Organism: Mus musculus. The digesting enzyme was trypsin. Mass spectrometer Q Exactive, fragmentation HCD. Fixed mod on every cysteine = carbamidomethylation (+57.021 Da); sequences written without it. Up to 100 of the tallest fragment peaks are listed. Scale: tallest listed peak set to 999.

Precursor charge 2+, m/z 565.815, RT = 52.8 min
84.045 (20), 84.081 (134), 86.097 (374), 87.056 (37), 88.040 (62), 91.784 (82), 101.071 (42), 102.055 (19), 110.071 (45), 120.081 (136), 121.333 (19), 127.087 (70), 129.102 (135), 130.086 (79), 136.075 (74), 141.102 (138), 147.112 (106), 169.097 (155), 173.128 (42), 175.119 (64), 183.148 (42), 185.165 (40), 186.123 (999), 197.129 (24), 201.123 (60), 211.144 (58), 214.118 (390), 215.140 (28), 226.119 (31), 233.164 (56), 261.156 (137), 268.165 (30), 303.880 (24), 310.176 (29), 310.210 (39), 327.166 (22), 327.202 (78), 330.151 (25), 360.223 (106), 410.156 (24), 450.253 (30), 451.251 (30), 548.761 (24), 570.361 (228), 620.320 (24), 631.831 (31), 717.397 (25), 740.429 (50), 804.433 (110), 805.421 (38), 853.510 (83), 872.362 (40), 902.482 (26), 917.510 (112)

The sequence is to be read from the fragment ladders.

Precursor m/z 565.815, charge 2+, neutral mass 1129.615 Da.

In the y series, reading runs from the C-terminus and begins at water plus a proton (19.018):
y1 147.112: +128.094 = K
y2 261.156: +114.044 = N
y3 360.223: +99.067 = V
y5 570.361: +210.138 = perhaps L/I + P (order unknown)
y6 717.397: +147.036 = M(+15.99)
y7 804.433: +87.036 = S
y8 917.510: +113.077 = L/I
Remaining mass between the last y ion and MH+: 213.11 = perhaps G + R, or N + V (order unknown)

b series | from N-terminus | start H+ (1.007):
b2 214.118: +213.111 = perhaps G + R, or N + V (order unknown)
b3 327.202: +113.084 = L/I

The steps fix <213.111>LSM[+15.9949]<210.138>VNK, where a mass stands for residues that they leave open. Mass does not tell L from I, so L stands for either.

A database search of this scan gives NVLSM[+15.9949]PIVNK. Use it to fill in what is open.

NV weighs 213.111, for the gap of 213.111.
PI weighs 210.137, for the gap of 210.138.
Total: 1129.617 Da calculated, 1129.615 Da from the precursor.

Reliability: very strong
Explained peaks: imm. K-NH3 (84.081) | imm. L/I (86.097) | a1+ (87.056) | y1-H2O+ (129.102) | y1-NH3+ (130.086) | y1+ (147.112) | int(LS-CO) (173.128) | int(PI-CO) (183.148) | a2+ (186.123) | int(LS) (201.123) | int(PI) (211.144) | b2+ (214.118) | y2+ (261.156) | b3-NH3+ (310.176) | int(PIV) (310.210) | b3+ (327.202) | y3+ (360.223) | y8-H2O++ (450.253) | y5+ (570.361) | y6+ (717.397) | y7-CH4SO+ (740.429) | y7+ (804.433) | y8-CH4SO+ (853.510) | y8+ (917.510)